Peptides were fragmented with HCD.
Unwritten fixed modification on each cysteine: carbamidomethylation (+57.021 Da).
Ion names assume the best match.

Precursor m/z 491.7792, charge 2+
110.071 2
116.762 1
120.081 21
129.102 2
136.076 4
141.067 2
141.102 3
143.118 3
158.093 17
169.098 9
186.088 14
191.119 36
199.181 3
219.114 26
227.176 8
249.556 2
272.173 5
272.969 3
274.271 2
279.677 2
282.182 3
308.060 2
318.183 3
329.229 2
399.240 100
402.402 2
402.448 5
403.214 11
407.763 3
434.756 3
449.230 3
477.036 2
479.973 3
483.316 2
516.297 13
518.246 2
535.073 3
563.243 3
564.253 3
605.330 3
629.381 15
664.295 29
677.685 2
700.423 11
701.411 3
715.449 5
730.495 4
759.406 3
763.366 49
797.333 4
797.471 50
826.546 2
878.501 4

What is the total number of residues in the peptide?
Peptide length = 9 residues.

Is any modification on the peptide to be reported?
No, none to report.

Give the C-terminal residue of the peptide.
Arginine, symbol R.

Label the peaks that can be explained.
- 272.173: y2
- 403.214: y3
- 516.297: y4
- 629.381: y5
- 700.423: y6
- 797.471: y7
- 399.240: y7^2+
- 434.756: y8^2+
- 186.088: b2
- 158.093: a2
- 141.102: int AP-28
- 169.098: int AP
- 199.181: int LL-28
- 227.176: int LL
- 282.182: int PAL

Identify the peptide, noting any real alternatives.
NAPALLMPR - firm, 99%

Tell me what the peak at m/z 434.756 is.
The ion observed at m/z 434.756 is y8^2+. It represents the last 8 residues (APALLMPR), charge 2+.

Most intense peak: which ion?
The annotation at m/z 399.240 is y7^2+, which stands for the last 7 residues (PALLMPR), charge 2+.

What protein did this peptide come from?
Protocadherin alpha-3 (PCDHA3, Q9Y5H8), residues 561 to 569.

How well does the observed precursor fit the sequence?
The calculated m/z is 491.7788, so the error is +0.9 ppm.